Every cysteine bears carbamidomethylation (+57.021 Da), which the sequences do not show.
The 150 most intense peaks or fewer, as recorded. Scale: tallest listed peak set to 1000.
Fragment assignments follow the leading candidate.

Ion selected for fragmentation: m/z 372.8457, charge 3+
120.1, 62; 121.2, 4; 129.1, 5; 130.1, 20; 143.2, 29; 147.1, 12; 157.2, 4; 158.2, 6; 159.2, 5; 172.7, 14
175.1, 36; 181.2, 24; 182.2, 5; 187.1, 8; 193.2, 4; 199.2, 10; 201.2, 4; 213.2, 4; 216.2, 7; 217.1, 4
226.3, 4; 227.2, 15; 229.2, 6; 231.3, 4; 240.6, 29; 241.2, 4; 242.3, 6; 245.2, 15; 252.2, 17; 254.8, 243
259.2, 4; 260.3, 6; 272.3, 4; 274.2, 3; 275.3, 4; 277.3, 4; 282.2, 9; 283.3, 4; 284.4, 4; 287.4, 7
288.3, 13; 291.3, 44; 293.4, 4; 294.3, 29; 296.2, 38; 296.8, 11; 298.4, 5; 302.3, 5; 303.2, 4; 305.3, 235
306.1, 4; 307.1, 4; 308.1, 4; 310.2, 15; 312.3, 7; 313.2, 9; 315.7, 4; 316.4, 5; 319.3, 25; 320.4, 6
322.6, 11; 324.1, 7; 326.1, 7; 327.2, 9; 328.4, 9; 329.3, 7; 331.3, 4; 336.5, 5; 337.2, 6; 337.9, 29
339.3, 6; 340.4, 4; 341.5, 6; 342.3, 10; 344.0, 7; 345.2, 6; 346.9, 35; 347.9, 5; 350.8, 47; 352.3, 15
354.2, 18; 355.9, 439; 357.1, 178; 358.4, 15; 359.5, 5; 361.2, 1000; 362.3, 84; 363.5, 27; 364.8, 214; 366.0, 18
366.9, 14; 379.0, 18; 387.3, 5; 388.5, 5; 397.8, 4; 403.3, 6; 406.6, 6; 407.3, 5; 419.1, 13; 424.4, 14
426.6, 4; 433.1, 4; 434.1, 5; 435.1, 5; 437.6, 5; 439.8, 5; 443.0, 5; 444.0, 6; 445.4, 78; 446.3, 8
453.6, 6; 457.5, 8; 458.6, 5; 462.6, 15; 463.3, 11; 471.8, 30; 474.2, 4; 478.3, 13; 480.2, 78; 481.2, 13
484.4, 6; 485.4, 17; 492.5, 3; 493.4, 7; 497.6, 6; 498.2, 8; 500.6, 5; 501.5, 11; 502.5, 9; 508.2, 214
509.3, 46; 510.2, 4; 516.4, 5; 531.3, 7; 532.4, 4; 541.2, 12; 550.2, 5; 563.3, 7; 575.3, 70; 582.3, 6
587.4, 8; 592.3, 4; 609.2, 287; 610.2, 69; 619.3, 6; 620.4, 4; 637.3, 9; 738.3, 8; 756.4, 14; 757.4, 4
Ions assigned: 120.1 (Imm-F), 175.1 (y(1)), 181.2 (y(2)^2+), 240.6 (b(4)^2+), 254.8 (y(3)^2+), 296.2 (b(5)-18^2+), 305.3 (b(5)^2+), 319.3 (y(4)^2+), 361.2 (y(2)), 362.3 (y(2) isotope), 471.8 (b(7)^2+), 480.2 (b(4)), 481.2 (b(4) isotope), 508.2 (y(3)), 509.3 (y(3) isotope), 609.2 (b(5)), 610.2 (b(5) isotope)
Candidate: NHIDEFWR
Est. probability: 99%
Lower-ranked matches: nothing close
Modified residues: none | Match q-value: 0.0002

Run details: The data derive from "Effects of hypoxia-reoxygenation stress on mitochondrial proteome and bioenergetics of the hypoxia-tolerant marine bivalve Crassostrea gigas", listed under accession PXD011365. The analysed material came from Magallana gigas. Sample details: material: gill mitochondria; extract: phosphoprotein-enriched mitochondrial proteins. enzyme=trypsin. The fragment scans are low resolution (about ±0.5 m/z).